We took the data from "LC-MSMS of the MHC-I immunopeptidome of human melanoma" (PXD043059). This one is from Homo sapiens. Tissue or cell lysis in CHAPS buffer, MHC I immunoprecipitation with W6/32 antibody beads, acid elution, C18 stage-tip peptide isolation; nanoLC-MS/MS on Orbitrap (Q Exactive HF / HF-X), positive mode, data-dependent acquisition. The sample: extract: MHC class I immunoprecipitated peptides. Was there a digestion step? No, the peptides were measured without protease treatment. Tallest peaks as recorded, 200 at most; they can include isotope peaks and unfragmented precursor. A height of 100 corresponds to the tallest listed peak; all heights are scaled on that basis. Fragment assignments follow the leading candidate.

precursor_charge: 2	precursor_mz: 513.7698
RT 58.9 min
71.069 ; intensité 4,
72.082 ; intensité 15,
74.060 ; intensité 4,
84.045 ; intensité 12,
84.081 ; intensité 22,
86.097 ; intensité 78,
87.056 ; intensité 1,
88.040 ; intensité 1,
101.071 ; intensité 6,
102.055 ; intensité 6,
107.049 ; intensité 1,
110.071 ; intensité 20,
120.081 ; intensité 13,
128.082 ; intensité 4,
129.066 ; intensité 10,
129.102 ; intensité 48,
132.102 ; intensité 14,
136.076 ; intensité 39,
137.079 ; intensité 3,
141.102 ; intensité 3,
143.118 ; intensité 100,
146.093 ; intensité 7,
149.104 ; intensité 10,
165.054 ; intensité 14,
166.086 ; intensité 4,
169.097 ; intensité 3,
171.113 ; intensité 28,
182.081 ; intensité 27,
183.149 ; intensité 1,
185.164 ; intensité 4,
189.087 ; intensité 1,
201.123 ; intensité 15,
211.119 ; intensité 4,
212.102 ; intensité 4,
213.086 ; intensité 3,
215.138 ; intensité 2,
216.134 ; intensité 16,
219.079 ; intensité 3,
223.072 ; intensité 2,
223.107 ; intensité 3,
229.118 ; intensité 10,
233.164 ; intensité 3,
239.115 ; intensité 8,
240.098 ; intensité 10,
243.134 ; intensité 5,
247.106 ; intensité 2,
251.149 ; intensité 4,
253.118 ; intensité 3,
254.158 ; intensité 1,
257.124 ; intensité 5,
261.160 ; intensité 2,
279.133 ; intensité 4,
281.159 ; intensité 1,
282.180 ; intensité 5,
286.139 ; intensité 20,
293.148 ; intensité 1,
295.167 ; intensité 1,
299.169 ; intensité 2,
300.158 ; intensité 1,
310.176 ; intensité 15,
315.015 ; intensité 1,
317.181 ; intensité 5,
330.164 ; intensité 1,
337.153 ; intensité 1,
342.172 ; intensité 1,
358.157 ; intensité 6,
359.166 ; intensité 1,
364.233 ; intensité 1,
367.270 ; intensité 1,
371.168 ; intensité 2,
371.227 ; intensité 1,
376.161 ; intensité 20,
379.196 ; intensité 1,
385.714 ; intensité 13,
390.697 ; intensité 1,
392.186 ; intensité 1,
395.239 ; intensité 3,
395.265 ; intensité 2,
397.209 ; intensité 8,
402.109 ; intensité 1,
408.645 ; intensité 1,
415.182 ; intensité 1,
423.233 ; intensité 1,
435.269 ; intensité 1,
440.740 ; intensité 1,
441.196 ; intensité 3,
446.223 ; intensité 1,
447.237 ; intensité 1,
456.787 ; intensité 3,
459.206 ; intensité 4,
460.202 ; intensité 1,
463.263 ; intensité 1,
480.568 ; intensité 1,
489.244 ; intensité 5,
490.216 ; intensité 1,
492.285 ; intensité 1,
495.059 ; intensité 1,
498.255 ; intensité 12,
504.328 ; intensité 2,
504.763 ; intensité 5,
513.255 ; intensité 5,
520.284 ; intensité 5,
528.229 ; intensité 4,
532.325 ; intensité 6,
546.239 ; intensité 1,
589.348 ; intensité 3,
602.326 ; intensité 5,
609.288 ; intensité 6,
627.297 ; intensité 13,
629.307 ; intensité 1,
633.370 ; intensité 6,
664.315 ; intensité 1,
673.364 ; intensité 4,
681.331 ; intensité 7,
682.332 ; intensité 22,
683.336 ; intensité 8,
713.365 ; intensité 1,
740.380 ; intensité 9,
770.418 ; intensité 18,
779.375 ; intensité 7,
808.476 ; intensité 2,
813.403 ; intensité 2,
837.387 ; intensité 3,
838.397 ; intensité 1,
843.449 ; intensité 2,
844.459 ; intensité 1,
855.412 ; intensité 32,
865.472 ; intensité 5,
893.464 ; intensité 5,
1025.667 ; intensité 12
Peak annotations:
84.045 → immonium Q-NH3
86.097 → immonium L/I
101.071 → a1
110.071 → immonium H
136.076 → immonium Y
137.079 → immonium Y 13C
182.081 → y1
239.115 → b2-H2O
240.098 → b2-NH3
257.124 → b2
282.180 → internal-PAL
337.153 → b3-NH3
364.233 → internal-LIH
376.161 → y3
385.714 → y7²⁺
395.265 → internal-PALI
423.233 → b8²⁺
435.269 → internal-ALIH
489.244 → y4
504.763 → prec-H2O²⁺
520.284 → b5-H2O
532.325 → internal-PALIH
589.348 → internal-PALIHG
602.326 → y5
633.370 → b6-H2O
673.364 → y6
770.418 → y7
Likeliest peptide: QQPALIHGY 99%
Modified residues: none
Monoisotopic mass: 1025.5294 Da
Error: -4.3 ppm
Cleavages seen: 6 of 8
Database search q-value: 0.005
Organism: Homo sapiens
Precursor neutral mass: 1025.525 Da
Further peaks fit a co-eluting peptide: GIDLETSKY/2 at m/z 513.26, with b2 171.113, b3 286.139, y2 310.176, y3 397.209, y4 498.255, y5 627.297, y6 740.380, y7 855.412